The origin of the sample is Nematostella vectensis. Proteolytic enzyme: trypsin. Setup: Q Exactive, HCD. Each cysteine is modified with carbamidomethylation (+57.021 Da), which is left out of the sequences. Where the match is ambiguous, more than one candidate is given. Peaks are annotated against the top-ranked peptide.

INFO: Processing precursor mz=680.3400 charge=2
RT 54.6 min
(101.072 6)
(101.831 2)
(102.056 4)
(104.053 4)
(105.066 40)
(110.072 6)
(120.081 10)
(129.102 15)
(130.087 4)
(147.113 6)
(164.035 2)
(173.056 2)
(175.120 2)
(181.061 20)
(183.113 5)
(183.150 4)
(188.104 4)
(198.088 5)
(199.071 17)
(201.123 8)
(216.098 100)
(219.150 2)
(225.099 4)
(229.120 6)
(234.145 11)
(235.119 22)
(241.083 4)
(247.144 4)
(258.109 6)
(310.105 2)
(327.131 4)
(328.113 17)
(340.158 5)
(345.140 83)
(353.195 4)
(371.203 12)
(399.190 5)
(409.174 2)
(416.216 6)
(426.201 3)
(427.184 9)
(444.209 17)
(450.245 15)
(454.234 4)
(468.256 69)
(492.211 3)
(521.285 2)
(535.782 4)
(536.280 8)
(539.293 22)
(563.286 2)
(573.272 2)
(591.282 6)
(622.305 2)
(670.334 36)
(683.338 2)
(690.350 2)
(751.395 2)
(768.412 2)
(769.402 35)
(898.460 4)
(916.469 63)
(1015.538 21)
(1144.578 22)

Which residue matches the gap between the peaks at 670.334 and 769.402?
For a gap of 99.068, the match is valine (V), with residue mass 99.068.

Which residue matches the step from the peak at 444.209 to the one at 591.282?
A difference of 147.073 is observed; it matches phenylalanine (F), residue mass 147.068.

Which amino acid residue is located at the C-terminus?
Residue: lysine (K).

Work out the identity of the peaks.
216.098 = b2, 345.140 = b3, 468.256 = y4, 916.469 = y8, 670.334 = y6, 769.402 = y7, 235.119 = int(PH), 1144.578 = y10, 539.293 = y5, 1015.538 = y9, 328.113 = b3-NH3, 199.071 = b2-NH3, 444.209 = b4, 129.102 = y1-H2O, 450.245 = y4-H2O, 371.203 = y3, 234.145 = y2, 120.081 = imm(F), 427.184 = b4-NH3, 201.123 = int(EV-CO), 258.109 = int(QE), 147.113 = y1, 591.282 = b5, 416.216 = a4, 101.072 = imm(Q), 110.072 = imm(H), 229.120 = int(EV), 198.088 = b2-H2O, 102.056 = imm(E), 104.053 = imm(M), 898.460 = y8-H2O, 225.099 = int(HS), 327.131 = b3-H2O, 247.144 = int(VF), 130.087 = y1-NH3, 353.195 = y3-H2O, 188.104 = a2, 426.201 = b4-H2O, 219.150 = int(VF-CO), 563.286 = a5, 751.395 = y7-H2O, 690.350 = b6, 573.272 = b5-H2O, 521.285 = y5-H2O

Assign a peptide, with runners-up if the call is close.
1) SQEVFVMAPHSK [secure]

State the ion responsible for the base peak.
The m/z 216.098 peak is b2, meaning the first 2 residues (SQ), charge 1+.

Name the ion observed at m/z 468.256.
m/z 468.256: y4, the last 4 residues (PHSK), charge 1+.